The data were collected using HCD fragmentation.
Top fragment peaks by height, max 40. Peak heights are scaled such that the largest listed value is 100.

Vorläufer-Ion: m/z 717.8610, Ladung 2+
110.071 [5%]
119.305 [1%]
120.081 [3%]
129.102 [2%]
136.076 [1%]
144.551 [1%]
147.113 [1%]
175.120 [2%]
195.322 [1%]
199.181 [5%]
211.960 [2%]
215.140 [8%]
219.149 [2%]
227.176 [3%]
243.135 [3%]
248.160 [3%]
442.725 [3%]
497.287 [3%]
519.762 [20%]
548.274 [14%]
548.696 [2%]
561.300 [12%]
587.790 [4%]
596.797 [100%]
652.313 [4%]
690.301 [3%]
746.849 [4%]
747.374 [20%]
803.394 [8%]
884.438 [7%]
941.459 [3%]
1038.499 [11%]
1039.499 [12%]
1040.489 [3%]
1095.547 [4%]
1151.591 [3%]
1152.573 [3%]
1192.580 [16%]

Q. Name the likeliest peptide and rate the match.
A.
* IEPGPGHWGELSR | confident

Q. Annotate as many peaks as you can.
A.
  175.120 y1
  561.300 y5
  747.374 y6
  884.438 y7
  442.725 y7++
  941.459 y8
  1038.499 y9
  519.762 y9++
  1095.547 y10
  548.274 y10++
  1192.580 y11
  596.797 y11++
  243.135 b2
  587.790 y11-H2O++
  652.313 y12-H2O++
  215.140 a2
  110.071 Imm-H
  1039.499 y9 M+1

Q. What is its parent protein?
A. Coiled-coil domain-containing protein 97 (CCDC97, Q96F63), residues 18 to 30.

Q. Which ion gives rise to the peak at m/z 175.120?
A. m/z 175.120 is labelled y1, which refers to the last residue (R), charge 1+.